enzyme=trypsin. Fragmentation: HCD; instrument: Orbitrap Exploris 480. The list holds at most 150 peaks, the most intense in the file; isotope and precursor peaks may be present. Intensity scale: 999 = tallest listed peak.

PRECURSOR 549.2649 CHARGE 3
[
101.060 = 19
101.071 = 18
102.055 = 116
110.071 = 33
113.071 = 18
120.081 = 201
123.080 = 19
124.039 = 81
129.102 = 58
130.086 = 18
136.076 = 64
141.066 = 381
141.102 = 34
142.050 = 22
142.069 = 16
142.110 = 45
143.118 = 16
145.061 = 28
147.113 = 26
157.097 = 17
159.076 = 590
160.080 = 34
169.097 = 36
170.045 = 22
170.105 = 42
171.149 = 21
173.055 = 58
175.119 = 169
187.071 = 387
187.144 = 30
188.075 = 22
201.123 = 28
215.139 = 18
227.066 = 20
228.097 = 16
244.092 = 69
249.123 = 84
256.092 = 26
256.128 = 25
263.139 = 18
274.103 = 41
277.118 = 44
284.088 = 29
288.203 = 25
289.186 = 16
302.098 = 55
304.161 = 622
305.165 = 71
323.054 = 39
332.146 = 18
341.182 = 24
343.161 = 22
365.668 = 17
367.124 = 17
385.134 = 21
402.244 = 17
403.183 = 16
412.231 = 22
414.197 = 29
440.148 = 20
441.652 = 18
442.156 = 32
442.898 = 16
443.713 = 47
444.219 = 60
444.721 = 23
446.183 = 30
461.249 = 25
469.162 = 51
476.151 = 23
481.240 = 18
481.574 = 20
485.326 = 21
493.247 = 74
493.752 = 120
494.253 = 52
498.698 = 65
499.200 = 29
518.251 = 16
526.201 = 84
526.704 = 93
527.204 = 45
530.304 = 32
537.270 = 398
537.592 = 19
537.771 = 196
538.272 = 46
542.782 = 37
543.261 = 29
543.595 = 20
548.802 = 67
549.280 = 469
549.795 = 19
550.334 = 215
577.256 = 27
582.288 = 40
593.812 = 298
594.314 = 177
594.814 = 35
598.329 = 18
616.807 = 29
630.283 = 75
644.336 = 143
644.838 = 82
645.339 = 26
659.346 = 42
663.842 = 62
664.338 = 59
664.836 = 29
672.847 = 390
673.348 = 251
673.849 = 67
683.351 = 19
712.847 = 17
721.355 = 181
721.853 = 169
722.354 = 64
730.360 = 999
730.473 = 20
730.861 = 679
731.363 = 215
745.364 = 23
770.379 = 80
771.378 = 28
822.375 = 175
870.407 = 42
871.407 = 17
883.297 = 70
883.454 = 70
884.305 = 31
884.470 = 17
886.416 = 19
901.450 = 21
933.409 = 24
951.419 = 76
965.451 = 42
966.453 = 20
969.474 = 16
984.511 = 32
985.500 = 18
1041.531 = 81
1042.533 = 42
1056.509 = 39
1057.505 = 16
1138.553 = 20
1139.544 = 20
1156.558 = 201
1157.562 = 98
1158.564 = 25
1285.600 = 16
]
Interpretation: GEDGTLSVTRPNDER [99%]
Mods: none; Chemical formula: C65H108N22O28; Monoisotopic mass: 1644.7703 Da; Mass error: +1.5 ppm; Bond coverage: 10 of 14; From protein: Large ribosomal subunit protein uL6 (rplF, D6B574); Organism: Streptomyces albidoflavus; Observed mass: 1644.773 Da; Stretches of unproven order: G1-E2, T9-R10, P11-D13
Assignments:
175.119	y1
304.161	y2
630.283	y5
444.219	y7(2+)
493.752	y8(2+)
537.270	y9(2+)
593.812	y10(2+)
644.336	y11(2+)
672.847	y12(2+)
730.360	y13(2+)
187.071	b2
302.098	b3
870.407	y7-NH3
969.474	y8-NH3
1056.509	y9-NH3
663.842	y12-H2O(2+)
721.355	y13-H2O(2+)
284.088	b3-H2O
442.156	b5-H2O
159.076	a2
274.103	a3
543.261	precursor-H2O(3+)
145.061	DG-CO internal
173.055	DG internal
187.144	TL-CO internal
201.123	LS internal
215.139	TL internal
102.055	Imm-E
160.080	a2 iso1
188.075	b2 iso1
305.165	y2 iso1
444.721	y7(2+) iso1
494.253	y8(2+) iso1
537.771	y9(2+) iso1
538.272	y9(2+) iso2
543.595	precursor-H2O(3+) iso1
594.314	y10(2+) iso1
594.814	y10(2+) iso2
644.838	y11(2+) iso1
645.339	y11(2+) iso2
664.338	y12-H2O(2+) iso1
664.836	y12-H2O(2+) iso2
673.348	y12(2+) iso1
673.849	y12(2+) iso2
721.853	y13-H2O(2+) iso1
722.354	y13-H2O(2+) iso2
730.861	y13(2+) iso1
731.363	y13(2+) iso2
871.407	y7-NH3 iso1
1057.505	y9-NH3 iso1